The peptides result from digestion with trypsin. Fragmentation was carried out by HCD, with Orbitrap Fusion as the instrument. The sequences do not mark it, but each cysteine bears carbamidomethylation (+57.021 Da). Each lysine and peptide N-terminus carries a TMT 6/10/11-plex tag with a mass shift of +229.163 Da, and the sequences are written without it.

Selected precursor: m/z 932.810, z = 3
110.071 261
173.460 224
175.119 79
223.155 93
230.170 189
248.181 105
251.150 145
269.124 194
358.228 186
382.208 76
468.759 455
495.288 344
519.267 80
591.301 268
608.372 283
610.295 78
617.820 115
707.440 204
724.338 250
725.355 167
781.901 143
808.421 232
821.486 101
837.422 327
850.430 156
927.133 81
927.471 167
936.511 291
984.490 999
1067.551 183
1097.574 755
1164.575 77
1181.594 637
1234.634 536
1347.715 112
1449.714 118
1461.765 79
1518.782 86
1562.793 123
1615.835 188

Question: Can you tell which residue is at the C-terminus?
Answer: The residue is arginine (R).

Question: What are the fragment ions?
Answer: 175.119 [y1], 610.295 [y5], 724.338 [y6], 837.422 [y7], 984.490 [y8], 1097.574 [y9], 1234.634 [y10], 617.820 [y10 2+], 1347.715 [y11], 1461.765 [y12], 1518.782 [y13], 1615.835 [y14], 808.421 [y14 2+], 358.228 [b1], 495.288 [b2], 608.372 [b3], 707.440 [b4], 821.486 [b5], 936.511 [b6], 468.759 [b6 2+], 1067.551 [b7], 1181.594 [b8], 591.301 [b8 2+], 1449.714 [b11], 725.355 [b11 2+], 1562.793 [b12], 781.901 [b12 2+], 850.430 [b13 2+], 1164.575 [b8-NH3], 927.133 [parent-NH3 3+], 223.155 [int HI-CO], 251.150 [int HI], 269.124 [int NPG], 382.208 [int PGNL], 519.267 [int PGNLH], 110.071 [immonium H], 230.170 [whole tag], 927.471 [parent-NH3 3+ 13C]

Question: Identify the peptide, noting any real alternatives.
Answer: QHIVNDMNPGNLHLFINAYNSR - 99%